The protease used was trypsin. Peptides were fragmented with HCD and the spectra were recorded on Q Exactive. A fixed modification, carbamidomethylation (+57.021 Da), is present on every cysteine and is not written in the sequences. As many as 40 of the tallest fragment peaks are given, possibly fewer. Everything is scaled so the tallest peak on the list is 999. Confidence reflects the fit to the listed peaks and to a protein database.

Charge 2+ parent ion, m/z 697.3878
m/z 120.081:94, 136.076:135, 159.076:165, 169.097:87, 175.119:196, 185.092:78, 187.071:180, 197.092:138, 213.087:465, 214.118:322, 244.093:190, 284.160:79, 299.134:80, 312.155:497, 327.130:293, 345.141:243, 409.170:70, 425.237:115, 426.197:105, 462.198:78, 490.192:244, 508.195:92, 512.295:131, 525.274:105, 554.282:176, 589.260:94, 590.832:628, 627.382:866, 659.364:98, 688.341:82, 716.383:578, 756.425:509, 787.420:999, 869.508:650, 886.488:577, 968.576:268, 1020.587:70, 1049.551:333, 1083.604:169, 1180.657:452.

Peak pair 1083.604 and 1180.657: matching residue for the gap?
The two peaks differ by 97.053; this matches proline (P), residue mass 97.053.

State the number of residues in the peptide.
Length: 12 residues.

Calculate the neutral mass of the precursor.
The expression (m/z − 1.00728) × 2 evaluates to 1392.761 Da.

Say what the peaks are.
y5 at 627.38, y7 at 869.51, y10²⁺ at 590.83, y6 at 756.43, internal PDV at 312.16, internal PD at 213.09, y10 at 1180.66, b2 at 214.12, internal NPD at 327.13, y8 at 968.58, y1 at 175.12, internal PDVLE at 554.28, y9 at 1083.60, b2-NH3 at 197.09, internal PDVL at 425.24, b4 at 426.20, internal PD-CO at 185.09, b4-NH3 at 409.17

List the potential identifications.
VNPDVLEPLLER
Confidence: very high, 99%
Other candidates: -

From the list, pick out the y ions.
y1, y5, y6, y7, y8, y9 and y10.

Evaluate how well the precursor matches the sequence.
theoretical_mz=697.3879; error=-0.2 ppm.

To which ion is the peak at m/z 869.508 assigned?
You are looking at y7 at m/z 869.508, which corresponds to the last 7 residues (LEPLLER), charge 1+.

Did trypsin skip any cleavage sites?
Zero missed sites.